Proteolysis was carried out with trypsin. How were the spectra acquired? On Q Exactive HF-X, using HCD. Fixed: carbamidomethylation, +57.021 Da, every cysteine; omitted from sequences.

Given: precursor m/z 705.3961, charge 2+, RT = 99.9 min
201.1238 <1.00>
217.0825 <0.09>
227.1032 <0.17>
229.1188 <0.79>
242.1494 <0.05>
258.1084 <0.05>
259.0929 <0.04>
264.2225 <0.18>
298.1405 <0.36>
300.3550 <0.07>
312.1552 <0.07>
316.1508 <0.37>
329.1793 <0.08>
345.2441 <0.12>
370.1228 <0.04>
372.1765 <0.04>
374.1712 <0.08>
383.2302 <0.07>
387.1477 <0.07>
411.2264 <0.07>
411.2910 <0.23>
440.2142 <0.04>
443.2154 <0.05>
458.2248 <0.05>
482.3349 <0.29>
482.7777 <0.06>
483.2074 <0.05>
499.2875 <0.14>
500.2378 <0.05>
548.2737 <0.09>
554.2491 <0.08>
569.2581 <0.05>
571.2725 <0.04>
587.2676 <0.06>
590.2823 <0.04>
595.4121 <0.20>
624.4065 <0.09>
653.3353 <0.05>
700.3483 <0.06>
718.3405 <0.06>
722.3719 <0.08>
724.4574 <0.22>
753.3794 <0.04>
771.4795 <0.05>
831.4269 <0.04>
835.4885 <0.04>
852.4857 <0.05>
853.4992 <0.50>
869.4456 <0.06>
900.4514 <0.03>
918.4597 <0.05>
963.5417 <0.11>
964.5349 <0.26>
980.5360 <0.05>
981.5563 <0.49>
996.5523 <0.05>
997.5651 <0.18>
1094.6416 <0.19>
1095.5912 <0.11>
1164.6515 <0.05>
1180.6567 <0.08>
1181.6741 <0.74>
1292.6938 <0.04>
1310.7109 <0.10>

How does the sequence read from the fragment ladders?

Neutral precursor mass: 1408.778 Da, from m/z 705.3961 at charge 2+.

y-ion ladder, read starting at the C-terminus, from H2O plus a proton (19.018):
y(n) 264.2225: +245.2047 = a stretch of undetermined residues
y(n) 411.2910: +147.0685 = F
y(n) 595.4121: +184.1211 = a gap consistent with A + L/I
y(n) 724.4574: +129.0453 = E
y(n) 853.4992: +129.0418 = E
y(n) 981.5563: +128.0571 = Q
y(n) 1094.6416: +113.0853 = L/I
y(n) 1181.6741: +87.0325 = S
y(n) 1310.7109: +129.0368 = E
Between the last y ion and the whole peptide (MH+): 99.07 = V

b series read N-terminus first; origin at a proton (1.007):
b2 229.1188: +228.1115 = a gap consistent with D + L/I, or E + V, or M + P
b3 316.1508: +87.0320 = S

That gives VESLQEE<gap 184.1211>F<gap 245.2047>; these steps do not settle the rest. L is written for L/I.

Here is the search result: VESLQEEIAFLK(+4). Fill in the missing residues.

IA accounts for the 184.1211 gap (calc. 184.121).
LK(+4) accounts for the 245.2047 gap (calc. 245.204).
The peptide's calculated mass is 1408.775 Da.

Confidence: confident
Matched peaks:
y2	264.2225
y3	411.2910
y5	595.4121
y6	724.4574
y7	853.4992
y8	981.5563
y9	1094.6416
y10	1181.6741
y11	1310.7109
b2	229.1188
b3	316.1508
y7-18	835.4885
y8-18	963.5417
y8-17	964.5349
y10-17	1164.6515
b3-18	298.1405
b4-18	411.2264
a2	201.1238
internal-ES	217.0825
internal-LQ	242.1494
internal-QE	258.1084
internal-EE	259.0929
internal-EEI	372.1765
internal-EEIA	443.2154
internal-ESLQ	458.2248
internal-LQEE	500.2378